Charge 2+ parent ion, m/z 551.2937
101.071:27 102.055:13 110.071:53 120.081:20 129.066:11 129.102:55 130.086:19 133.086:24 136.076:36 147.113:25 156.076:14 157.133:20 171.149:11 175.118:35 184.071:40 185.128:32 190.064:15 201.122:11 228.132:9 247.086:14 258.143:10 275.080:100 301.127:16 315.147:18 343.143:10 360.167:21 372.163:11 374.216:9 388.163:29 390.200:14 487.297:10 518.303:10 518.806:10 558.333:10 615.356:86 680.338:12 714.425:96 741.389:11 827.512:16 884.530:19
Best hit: (cam)-C(cam)GIVGAIAQR
ID confidence: good, 90%
Modified residues: carbamidomethylation on the N-terminus and carbamidomethylation on C1 | Formula: C45H80N16O14S | Calculated monoisotopic mass: 1100.5761 Da | Precursor mass error: -2.9 ppm | Matched intensity: 56% | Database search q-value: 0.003 | Observed mass: 1100.573 Da
Fragment matches:
101.071 → imm Q
129.066 → int. GA
157.133 → int. AI-CO
175.118 → y1
185.128 → int. AI
190.064 → a1
228.132 → int. VGA
247.086 → a2
275.080 → b2
360.167 → a3
374.216 → y3
388.163 → b3
487.297 → y4
558.333 → y5
615.356 → y6
714.425 → y7
827.512 → y8
884.530 → y9

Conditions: The protease used was trypsin. Instrument = Q Exactive HF; fragmentation = HCD.